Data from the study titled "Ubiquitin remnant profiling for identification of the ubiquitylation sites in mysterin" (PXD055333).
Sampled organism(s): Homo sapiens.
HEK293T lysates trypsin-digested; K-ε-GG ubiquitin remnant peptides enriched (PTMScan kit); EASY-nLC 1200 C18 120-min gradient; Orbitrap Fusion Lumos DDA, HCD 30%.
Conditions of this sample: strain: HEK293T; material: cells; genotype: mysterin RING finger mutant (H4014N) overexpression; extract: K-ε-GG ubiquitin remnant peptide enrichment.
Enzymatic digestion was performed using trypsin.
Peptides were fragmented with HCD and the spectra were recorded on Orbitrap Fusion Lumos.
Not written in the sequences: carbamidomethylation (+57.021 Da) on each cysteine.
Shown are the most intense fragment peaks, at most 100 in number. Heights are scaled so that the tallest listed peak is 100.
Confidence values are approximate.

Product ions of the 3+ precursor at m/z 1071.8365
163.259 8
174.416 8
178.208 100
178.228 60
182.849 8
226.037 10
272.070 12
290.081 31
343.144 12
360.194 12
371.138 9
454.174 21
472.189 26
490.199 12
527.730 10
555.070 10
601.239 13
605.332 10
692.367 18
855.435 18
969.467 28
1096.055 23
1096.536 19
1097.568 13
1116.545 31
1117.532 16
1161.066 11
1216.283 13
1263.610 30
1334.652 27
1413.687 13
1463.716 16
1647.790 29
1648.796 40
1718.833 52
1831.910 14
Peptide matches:
* ECVTFAADEPVYIAGQQAFFNYSTSK(gg)R: secure
PTMs: a diglycine remnant of ubiquitin on K26; Calculated mass: 3212.4873 Da; Mass error: +0.1 ppm; Backbone bonds with an ion: 13 of 26; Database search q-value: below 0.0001; Protein match: Heterogeneous nuclear ribonucleoprotein L-like (HNRNPLL, Q8WVV9); Location: 126-152; Taxon: Homo sapiens; Order taken from the database: E1-C2, V3-T4, F5-E9, P10-Y12, G15-Q17, T24-R27
Fragment annotation: 605.332 y4, 692.367 y5 +S, 855.435 y6 +Y, 969.467 y7 +N, 1116.545 y8 +F, 1263.610 y9 +F, 1334.652 y10 +A, 1647.790 y13 +GQQ, 1718.833 y14 +A, 1831.910 y15 +I, 1096.055 y18²⁺ +PVY, 290.081 b2 +EC, 490.199 b4 +VT, 272.070 b2-H2O, 371.138 b3-H2O, 472.189 b4-H2O, 360.194 int. PVY, 1648.796 y13+i